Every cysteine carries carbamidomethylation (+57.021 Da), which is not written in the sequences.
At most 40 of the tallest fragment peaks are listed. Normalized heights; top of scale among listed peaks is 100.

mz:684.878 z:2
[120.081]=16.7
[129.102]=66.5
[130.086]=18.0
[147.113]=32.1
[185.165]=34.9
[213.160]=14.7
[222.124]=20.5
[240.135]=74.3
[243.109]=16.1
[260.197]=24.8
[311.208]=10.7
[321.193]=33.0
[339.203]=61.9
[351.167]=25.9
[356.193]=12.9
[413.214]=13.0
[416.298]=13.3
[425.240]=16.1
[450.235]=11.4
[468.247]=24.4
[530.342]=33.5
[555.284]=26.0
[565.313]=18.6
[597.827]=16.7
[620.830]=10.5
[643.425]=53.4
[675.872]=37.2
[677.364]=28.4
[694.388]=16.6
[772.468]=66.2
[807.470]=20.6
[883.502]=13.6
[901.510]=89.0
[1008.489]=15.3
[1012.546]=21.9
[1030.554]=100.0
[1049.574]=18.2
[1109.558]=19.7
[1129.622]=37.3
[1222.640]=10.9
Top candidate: (pyro)-QKVEEELNRLK 0.99
Mods: cyclisation to pyroglutamate on the N-terminus
Calculated monoisotopic mass: 1367.7409 Da
Intensity explained: 77%
Backbone bonds with an ion: 9 of 10
Observed mass: 1367.741 Da
Residues the ladder does not order: Q1-K2
Peaks accounted for: 147.113 = y1, 260.197 = y2, 416.298 = y3, 530.342 = y4, 643.425 = y5, 772.468 = y6, 901.510 = y7, 1030.554 = y8, 1129.622 = y9, 565.313 = y9(2+), 240.135 = b2, 339.203 = b3, 468.247 = b4, 1109.558 = b9, 555.284 = b9(2+), 1222.640 = b10, 129.102 = y1-H2O, 130.086 = y1-NH3, 883.502 = y7-H2O, 1012.546 = y8-H2O, 222.124 = b2-H2O, 321.193 = b3-H2O, 450.235 = b4-H2O, 311.208 = a3, 675.872 = precursor-H2O(2+)

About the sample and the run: The specimen is from Homo sapiens. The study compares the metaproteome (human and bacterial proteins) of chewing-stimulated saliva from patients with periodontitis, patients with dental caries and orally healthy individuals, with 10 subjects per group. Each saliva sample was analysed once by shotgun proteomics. Recorded for this sample: material: stimulated saliva; extract: LysC and trypsin digest; method: nano-LC C18 reversed phase, Q Exactive HF, top12 DDA HCD. The digestion used trypsin. Fragmentation = HCD.